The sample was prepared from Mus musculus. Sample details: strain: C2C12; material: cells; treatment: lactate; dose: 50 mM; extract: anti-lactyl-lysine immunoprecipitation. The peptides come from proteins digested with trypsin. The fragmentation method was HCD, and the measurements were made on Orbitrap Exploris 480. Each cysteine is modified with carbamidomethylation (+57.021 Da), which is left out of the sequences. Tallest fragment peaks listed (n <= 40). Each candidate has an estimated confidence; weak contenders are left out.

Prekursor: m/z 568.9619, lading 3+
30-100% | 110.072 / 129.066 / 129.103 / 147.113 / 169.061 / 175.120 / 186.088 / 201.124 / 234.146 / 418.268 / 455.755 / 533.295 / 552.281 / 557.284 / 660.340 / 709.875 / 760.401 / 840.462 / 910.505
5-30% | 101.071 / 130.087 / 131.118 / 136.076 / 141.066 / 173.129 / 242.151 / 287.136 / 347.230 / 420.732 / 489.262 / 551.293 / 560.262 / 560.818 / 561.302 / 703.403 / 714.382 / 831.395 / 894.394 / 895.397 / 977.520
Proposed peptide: GQTVDQVHHAVN[Deamidated]ALSK, very high, 99%
Modified residues: deamidation on N12
Formula: C72H117N23O25
Theoretical neutral mass: 1703.8591 Da
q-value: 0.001
Protein: Myosin-3 (Myh3, P13541)
Residues: 415-430
Protein's organism: Mus musculus
Precursor neutral mass: 1703.864 Da
Order taken from the database: G1-Q2, D5-V7, A10-V11
Assignments:
m/z 101.071: imm(Q)
m/z 110.072: imm(H)
m/z 129.103: y1-H2O
m/z 130.087: y1-NH3
m/z 147.113: y1
m/z 169.061: b2-NH3
m/z 186.088: b2
m/z 201.124: y4-NH3++
m/z 234.146: y2
m/z 287.136: b3
m/z 347.230: y3
m/z 418.268: y4
m/z 420.732: y8++
m/z 489.262: y9++
m/z 533.295: y5
m/z 660.340: y12++
m/z 703.403: y7
m/z 709.875: y13++
m/z 760.401: y14++
m/z 840.462: y8
m/z 977.520: y9